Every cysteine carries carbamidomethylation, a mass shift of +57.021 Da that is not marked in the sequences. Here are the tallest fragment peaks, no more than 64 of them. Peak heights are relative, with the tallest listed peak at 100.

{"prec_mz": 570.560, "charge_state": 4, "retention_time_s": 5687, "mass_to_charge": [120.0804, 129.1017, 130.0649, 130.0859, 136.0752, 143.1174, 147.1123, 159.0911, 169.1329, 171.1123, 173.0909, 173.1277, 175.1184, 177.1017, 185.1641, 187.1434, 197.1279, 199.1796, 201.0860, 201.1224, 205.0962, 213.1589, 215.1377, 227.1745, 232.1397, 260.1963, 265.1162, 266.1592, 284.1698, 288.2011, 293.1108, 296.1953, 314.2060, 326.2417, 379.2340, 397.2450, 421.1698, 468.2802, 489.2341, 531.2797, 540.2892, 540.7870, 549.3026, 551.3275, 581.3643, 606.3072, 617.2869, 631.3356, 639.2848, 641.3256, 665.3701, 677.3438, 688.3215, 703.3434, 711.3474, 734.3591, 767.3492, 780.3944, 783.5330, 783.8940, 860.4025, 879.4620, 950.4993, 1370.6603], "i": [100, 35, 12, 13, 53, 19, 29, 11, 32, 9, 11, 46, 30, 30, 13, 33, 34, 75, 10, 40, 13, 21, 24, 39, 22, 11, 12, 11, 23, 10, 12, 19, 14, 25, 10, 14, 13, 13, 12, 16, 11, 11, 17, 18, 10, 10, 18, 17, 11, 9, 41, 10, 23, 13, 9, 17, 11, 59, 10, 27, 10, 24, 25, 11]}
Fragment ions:
- 147.1123: y1
- 284.1698: y2
- 551.3275: y5
- 665.3701: y7
- 780.3944: y8
- 879.4620: y9
- 950.4993: y10
- 1370.6603: y13
- 783.8940: y15++
- 227.1745: b2
- 314.2060: b3
- 129.1017: y1-H2O
- 130.0859: y1-NH3
- 266.1592: y2-H2O
- 296.1953: b3-H2O
- 199.1796: a2
- 421.1698: internal YEQ
- 489.2341: internal PVYE
- 617.2869: internal PVYEQ
- 688.3215: internal PVYEQA
- 136.0752: Y immonium
Peptide matches:
1) LISLLTAPVYEQAVDGGPGLHK via the M+1 peak, 85%
2) LISLLTAPVYEQ[+0.9840]AVDGGPGLHK, 5%
Modified residues: none
Elemental formula: C104H168N26O31
Intensity explained: 42%
Species: Homo sapiens
Order taken from the database: L4-A7, P8-V9, Y10-Q12, P18-L20

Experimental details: The sample originates from Homo sapiens. Sample details: run type: fraction series; strain: HEK293; material: cells; dose: 1 mg peptide; fraction: 03. Proteolytic enzyme: trypsin. The peptide ions were fragmented by HCD.